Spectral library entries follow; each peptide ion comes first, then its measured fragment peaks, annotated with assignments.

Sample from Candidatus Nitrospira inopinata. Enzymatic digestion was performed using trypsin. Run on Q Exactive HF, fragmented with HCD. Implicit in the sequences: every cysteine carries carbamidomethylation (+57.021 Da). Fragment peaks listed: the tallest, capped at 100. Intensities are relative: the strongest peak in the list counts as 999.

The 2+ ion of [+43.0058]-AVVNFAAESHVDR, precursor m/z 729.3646
102.056[36] = Imm-E
104.054[69]
110.072[184] = Imm-H
112.088[56] = Imm-R-NH3
115.051[86] = b1
115.087[54]
116.071[41]
120.081[76] = Imm-F
127.087[73]
129.103[58]
133.086[82]
136.076[210]
143.118[38]
147.059[58]
157.134[33]
158.093[81] = y1-NH3
171.113[57]
171.150[55]
173.129[89]
175.054[92]
175.119[666] = y1
178.054[78]
186.124[141] = a2
197.129[41]
199.181[52]
201.124[40]
210.026[212]
214.119[980] = b2
215.140[126]
226.119[38]
234.124[48] = int(NF-CO)
243.135[35]
262.119[46] = int(NF)
267.117[53]
271.177[67]
285.193[56] = a3
290.147[52] = y2
308.160[39]
313.188[335] = b3
326.172[59]
333.156[40] = int(NFA)
361.187[42] = int(VNF)
389.215[40] = y3
401.288[123]
427.232[86] = b4
502.282[169]
502.783[321]
516.251[55] = y9²⁺
526.275[75] = y4
528.957[66]
573.271[65] = y10²⁺
574.299[95] = b5
613.307[210] = y5
614.303[32]
622.805[49] = y11²⁺
631.378[73]
664.343[46]
669.332[109]
698.334[42]
698.835[54]
701.031[300]
706.840[49]
707.348[996]
709.691[130]
712.398[44]
719.844[64]
720.338[999]
724.026[512]
724.356[46]
742.349[147] = y6
752.698[40]
753.031[60]
753.366[41]
761.423[32]
791.377[40]
811.410[68]
813.386[381] = y7
847.454[84]
848.458[104]
884.424[474] = y8
948.467[54]
971.424[32]
987.533[39]
1031.493[304] = y9
1039.386[38]
1055.414[51]
1056.416[117]
1101.561[35]
1102.559[71]
1108.498[35]
1128.510[99] = y10-NH3
1145.536[539] = y10
1156.503[62]
1169.498[78]
1227.576[53] = y11-NH3
1244.606[154] = y11
1254.586[46]
1255.580[47]
1265.628[61]
1282.582[54]
Confidence: 85%